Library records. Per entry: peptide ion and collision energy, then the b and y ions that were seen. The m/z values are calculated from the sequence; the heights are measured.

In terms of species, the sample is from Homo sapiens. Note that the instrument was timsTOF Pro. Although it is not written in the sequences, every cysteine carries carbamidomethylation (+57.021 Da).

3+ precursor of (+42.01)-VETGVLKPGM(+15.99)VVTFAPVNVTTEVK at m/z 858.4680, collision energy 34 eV
246.181,0.54 y2
375.224,0.31 y3
476.271,0.34 y4
493.779,0.66 y9++
528.266,0.26 b5
529.298,0.62 y10++
535.781,0.38 b10++
577.319,0.27 y5
585.315,0.45 b11++
602.832,0.41 y11++
634.850,0.31 b12++
653.356,0.42 y12++
676.388,0.56 y6
685.373,0.28 b13++
702.890,0.31 y13++
752.424,0.44 y14++
758.908,0.23 b14++
769.445,0.07 b7
790.430,0.39 y7
794.426,0.50 b15++
866.498,0.22 b8
889.499,0.34 y8
949.508,0.27 b18++
986.552,1.00 y9
1023.569,0.19 y19++
1057.589,0.41 y10
1070.555,0.24 b10
1100.090,0.34 b21++
1164.611,0.14 b22++
1169.624,0.12 b11
1204.657,0.16 y11
1268.692,0.29 b12
1305.705,0.24 y12
1404.773,0.09 y13
1516.808,0.31 b14
1587.845,0.17 b15

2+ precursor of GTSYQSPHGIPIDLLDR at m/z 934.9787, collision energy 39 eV
516.314,0.58 y4
624.262,0.78 b6
721.315,0.32 b7
841.478,1.00 y7
858.374,0.13 b8
915.396,0.15 b9
954.562,0.15 y8
1011.583,0.38 y9
1028.480,0.94 b10
1148.642,0.38 y10
1245.695,0.40 y11

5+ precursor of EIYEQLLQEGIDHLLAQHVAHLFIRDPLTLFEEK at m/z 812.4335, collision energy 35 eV
243.134,1.00 b2
535.240,0.37 b4
663.298,0.40 b5
665.350,0.74 y5
776.383,0.81 b6
915.001,0.66 y15++
1132.613,0.90 y19++

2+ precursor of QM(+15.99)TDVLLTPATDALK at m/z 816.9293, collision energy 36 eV
446.261,0.20 y4
591.244,0.28 b5
618.346,0.28 y6
704.328,0.21 b6
715.398,1.00 y7
816.446,0.36 y8
817.412,0.56 b7
918.460,0.28 b8
929.530,0.25 y9
1042.614,0.37 y10
1141.683,0.35 y11
1187.598,0.15 b11
1256.710,0.03 y12

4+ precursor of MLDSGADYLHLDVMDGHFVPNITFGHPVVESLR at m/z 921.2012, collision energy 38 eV
245.132,0.71 b2
360.159,0.71 b3
375.235,0.50 y3
400.237,1.00 y7++
468.767,0.50 y8++
621.336,0.71 y11++
690.276,0.46 b7
702.414,0.48 y6
799.467,0.57 y7
832.960,0.47 y15++
906.494,0.60 y16++
935.909,0.76 b17++
936.526,0.46 y8
966.424,0.35 b9
993.548,0.33 y9
1003.534,0.84 y18++
1058.977,0.56 b19++
1140.616,0.44 y10
1221.067,0.73 b22++

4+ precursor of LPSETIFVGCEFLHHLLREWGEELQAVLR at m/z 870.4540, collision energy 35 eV
350.229,1.00 y6++
427.219,0.58 b4
528.266,0.32 b5
586.367,0.24 y5
743.394,0.65 y12++
788.419,0.33 b7
887.487,0.32 b8
925.008,0.74 y15++
957.536,0.07 y8
1050.079,0.38 y17++
1380.650,0.83 b12

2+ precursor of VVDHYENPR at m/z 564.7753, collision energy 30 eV
515.257,0.81 y4
678.321,0.60 y5
815.379,1.00 y6
930.406,0.77 y7
1029.475,0.59 y8